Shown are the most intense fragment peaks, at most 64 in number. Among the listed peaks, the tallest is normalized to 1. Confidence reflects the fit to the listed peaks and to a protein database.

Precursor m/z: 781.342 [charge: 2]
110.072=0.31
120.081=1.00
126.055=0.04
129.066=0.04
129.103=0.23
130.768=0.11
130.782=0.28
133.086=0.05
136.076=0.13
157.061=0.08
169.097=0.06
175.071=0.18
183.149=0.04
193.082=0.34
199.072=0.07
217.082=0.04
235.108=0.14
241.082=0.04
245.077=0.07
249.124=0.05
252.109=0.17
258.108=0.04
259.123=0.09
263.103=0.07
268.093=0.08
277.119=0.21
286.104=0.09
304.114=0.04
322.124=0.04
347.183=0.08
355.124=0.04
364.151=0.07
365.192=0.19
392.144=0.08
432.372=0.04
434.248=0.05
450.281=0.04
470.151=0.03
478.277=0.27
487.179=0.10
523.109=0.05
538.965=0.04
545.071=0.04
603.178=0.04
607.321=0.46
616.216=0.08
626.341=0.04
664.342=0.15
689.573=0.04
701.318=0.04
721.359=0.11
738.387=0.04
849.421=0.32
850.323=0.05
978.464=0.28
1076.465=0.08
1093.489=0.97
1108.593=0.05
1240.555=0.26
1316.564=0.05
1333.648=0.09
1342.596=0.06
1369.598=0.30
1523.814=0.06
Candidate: HNLLEGGQEDFESS (confident)
Molecular formula: C65H96N18O27
Theoretical neutral mass: 1560.6692 Da
Explained intensity: 73%
Protein match: Keratin, type I cytoskeletal 9 (KRT9, P35527)
Taxon: Homo sapiens
Precursor neutral mass: 1560.669 Da
Order not fixed by the main ion series: H1-N2
What each peak is: 193.08 y2+, 322.12 y3+, 252.11 b2+, 365.19 b3+, 478.28 b4+, 607.32 b5+, 664.34 b6+, 721.36 b7+, 849.42 b8+, 978.46 b9+, 1093.49 b10+, 1240.56 b11+, 1369.60 b12+, 175.07 y2-H2O+, 304.11 y3-H2O+, 347.18 b3-H2O+, 1076.47 b10-NH3+, 450.28 a4+, 199.07 internal-ES-H2O, 217.08 internal-ES, 235.11 internal-DF-CO, 245.08 internal-ED, 249.12 internal-FE-CO, 258.11 internal-QE, 263.10 internal-DF, 277.12 internal-FE, 364.15 internal-FES, 392.14 internal-EDF, 110.07 imm H, 120.08 imm F

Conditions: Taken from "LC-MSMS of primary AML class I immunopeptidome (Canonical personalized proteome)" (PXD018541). This sample is of Homo sapiens origin. Recorded for this sample: material: leukemic blasts; clinical group: acute myeloid leukemia; extract: MHC class I peptides. Protease digestion: not performed. Instrument: Q Exactive HF.